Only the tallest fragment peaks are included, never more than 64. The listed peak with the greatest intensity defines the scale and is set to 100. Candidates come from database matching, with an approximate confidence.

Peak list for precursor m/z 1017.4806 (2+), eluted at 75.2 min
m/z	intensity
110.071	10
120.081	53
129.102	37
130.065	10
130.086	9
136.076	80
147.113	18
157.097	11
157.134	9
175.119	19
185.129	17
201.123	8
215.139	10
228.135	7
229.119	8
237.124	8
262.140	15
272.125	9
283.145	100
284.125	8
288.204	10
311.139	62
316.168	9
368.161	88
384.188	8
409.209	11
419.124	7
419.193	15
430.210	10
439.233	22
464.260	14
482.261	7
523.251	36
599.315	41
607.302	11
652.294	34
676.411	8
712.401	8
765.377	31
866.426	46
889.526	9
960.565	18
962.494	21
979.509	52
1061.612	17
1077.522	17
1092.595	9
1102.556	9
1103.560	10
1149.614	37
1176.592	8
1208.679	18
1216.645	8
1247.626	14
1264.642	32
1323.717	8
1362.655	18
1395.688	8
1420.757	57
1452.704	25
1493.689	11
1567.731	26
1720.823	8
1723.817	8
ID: YFGVDGMDGILTLENFDK
Probability correct: 99%
Elemental formula: C92H136N20O30S
Precursor neutral mass: 2032.947 Da
Residues the ladder does not order: Y1-F2
Marked peaks:
110.071	10	unassigned
120.081	53	immonium F
129.102	37	y1-H2O
130.065	10	unassigned
130.086	9	y1-NH3
136.076	80	immonium Y
147.113	18	y1
157.097	11	int. GV
157.134	9	unassigned
175.119	19	unassigned
185.129	17	unassigned
201.123	8	unassigned
215.139	10	int. LT
228.135	7	unassigned
229.119	8	unassigned
237.124	8	unassigned
262.140	15	y2
272.125	9	int. GVD
283.145	100	a2
284.125	8	unassigned
288.204	10	unassigned
311.139	62	b2
316.168	9	unassigned
368.161	88	b3
384.188	8	unassigned
409.209	11	y3
419.124	7	int. DGMD
419.193	15	int. FGVD
430.210	10	unassigned
439.233	22	unassigned
464.260	14	unassigned
482.261	7	unassigned
523.251	36	y4
599.315	41	unassigned
607.302	11	unassigned
652.294	34	y5
676.411	8	unassigned
712.401	8	unassigned
765.377	31	y6
866.426	46	y7
889.526	9	unassigned
960.565	18	unassigned
962.494	21	unassigned
979.509	52	y8
1061.612	17	unassigned
1077.522	17	unassigned
1092.595	9	y9
1102.556	9	unassigned
1103.560	10	unassigned
1149.614	37	y10
1176.592	8	unassigned
1208.679	18	unassigned
1216.645	8	unassigned
1247.626	14	y11-NH3
1264.642	32	y11
1323.717	8	unassigned
1362.655	18	unassigned
1395.688	8	y12
1420.757	57	unassigned
1452.704	25	y13
1493.689	11	b14-H2O
1567.731	26	y14
1720.823	8	unassigned
1723.817	8	y16

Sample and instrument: Proteins were proteolysed with trypsin. Setup: Orbitrap Exploris 480, HCD.